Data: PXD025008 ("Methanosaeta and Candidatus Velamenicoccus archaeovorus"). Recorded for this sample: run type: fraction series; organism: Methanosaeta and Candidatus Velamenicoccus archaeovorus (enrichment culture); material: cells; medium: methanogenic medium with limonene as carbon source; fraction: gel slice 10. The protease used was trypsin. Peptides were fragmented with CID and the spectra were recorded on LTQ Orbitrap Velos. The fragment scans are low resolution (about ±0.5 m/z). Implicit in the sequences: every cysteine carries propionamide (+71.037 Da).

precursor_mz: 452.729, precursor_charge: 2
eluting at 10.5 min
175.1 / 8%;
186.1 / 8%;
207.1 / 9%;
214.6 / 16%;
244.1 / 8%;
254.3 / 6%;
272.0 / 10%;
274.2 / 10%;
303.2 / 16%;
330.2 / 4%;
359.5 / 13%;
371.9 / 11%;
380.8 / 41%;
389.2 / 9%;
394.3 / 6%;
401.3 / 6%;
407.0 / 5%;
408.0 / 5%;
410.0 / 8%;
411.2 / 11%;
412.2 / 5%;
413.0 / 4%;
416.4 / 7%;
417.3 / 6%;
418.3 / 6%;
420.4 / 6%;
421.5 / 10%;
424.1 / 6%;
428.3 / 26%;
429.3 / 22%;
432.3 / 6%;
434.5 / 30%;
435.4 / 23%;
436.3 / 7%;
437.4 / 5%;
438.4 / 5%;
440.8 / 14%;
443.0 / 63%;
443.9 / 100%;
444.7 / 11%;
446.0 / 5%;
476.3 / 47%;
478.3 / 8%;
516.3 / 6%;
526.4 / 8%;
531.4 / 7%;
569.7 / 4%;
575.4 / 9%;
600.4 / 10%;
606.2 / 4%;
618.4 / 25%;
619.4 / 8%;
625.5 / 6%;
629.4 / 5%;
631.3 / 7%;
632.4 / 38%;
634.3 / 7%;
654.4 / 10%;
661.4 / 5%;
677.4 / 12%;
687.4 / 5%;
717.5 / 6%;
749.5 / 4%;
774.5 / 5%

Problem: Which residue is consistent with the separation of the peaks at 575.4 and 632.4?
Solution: The distance between the peaks is 57.0, which fits the residue mass of glycine (G), 57.0.

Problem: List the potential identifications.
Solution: {"GSQGVSDVR": "99%"}

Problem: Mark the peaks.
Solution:
y1 +R	175.1
y2 +V	274.2
y3 +D	389.2
y4 +S	476.3
y5 +V	575.4
y6 +G	632.4
y7^2+ +Q	380.8
b4	330.2
b5 +V	429.3
b6 +S	516.3
b7 +D	631.3
y7-H2O^2+	371.9
b5-H2O	411.2
precursor-H2O^2+	443.9

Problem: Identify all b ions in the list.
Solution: b4, b5, b6 and b7.

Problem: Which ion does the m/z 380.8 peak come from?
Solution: What appears at m/z 380.8 is y7^2+, namely the last 7 residues (QGVSDVR), charge 2+.

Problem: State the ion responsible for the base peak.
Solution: For m/z 443.9, the assignment is precursor-H2O^2+: the whole peptide after loss of water.